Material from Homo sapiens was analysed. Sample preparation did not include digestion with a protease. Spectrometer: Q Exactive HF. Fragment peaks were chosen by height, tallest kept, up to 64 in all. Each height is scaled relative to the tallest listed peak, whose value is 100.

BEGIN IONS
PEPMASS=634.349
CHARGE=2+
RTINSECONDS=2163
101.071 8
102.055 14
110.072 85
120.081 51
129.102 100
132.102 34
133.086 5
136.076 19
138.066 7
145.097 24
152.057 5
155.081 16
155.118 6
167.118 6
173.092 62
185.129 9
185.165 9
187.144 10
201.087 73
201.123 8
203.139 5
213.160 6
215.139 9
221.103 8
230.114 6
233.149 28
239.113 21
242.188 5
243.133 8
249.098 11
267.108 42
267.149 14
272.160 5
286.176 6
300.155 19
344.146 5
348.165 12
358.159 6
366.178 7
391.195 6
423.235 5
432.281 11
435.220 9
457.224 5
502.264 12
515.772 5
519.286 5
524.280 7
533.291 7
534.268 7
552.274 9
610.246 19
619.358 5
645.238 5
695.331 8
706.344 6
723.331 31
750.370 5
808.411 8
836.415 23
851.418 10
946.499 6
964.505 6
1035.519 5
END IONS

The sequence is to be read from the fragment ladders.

The precursor m/z of 634.349 at charge 2+ translates to a neutral mass of 1266.683 Da.

y series, read from the C-terminus, beginning at water plus a proton (19.018):
y1 132.102: +113.084 = L/I
y2 203.139: +71.037 = A
y4 432.281: +229.142 = a gap that could be K + T
Final y -> MH+: 835.41 = a gap of unknown composition

The b series is read from the N-terminus and starts from a proton (1.007):
b2 267.108: +266.101 = a gap that could be E + H
b3 366.178: +99.070 = V
b5 610.246: +244.068 = a gap that could be D + E
b6 723.331: +113.085 = L/I
b7 836.415: +113.084 = L/I
b8 964.505: +128.090 = K
Gap between the last b ion and the whole peptide (MH+, less water): 285.18 = a gap of unknown composition

The complement of y 203.139 lies 101.05 from b 964.505: T

Reading, N- to C-terminus: (266.101 Da)V(244.068 Da)LLKTAL (unresolved stretches are given as masses). L is written for L/I.

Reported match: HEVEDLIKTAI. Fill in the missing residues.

266.101: HE, 266.102 by calculation
244.068: ED, 244.070 by calculation
Calculated mass 1266.682 Da; observed 1266.683 Da.

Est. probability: 99%
Explained peaks: 102.055 -> imm. E; 110.072 -> imm. H; 132.102 -> y1; 185.129 -> y2-H2O; 203.139 -> y2; 239.113 -> a2; 249.098 -> b2-H2O; 267.108 -> b2; 286.176 -> y3-H2O; 344.146 -> internal-VED; 348.165 -> b3-H2O; 358.159 -> internal-EVE; 366.178 -> b3; 432.281 -> y4; 524.280 -> b9-H2O^2; 610.246 -> b5; 695.331 -> a6; 723.331 -> b6; 836.415 -> b7; 946.499 -> b8-H2O; 964.505 -> b8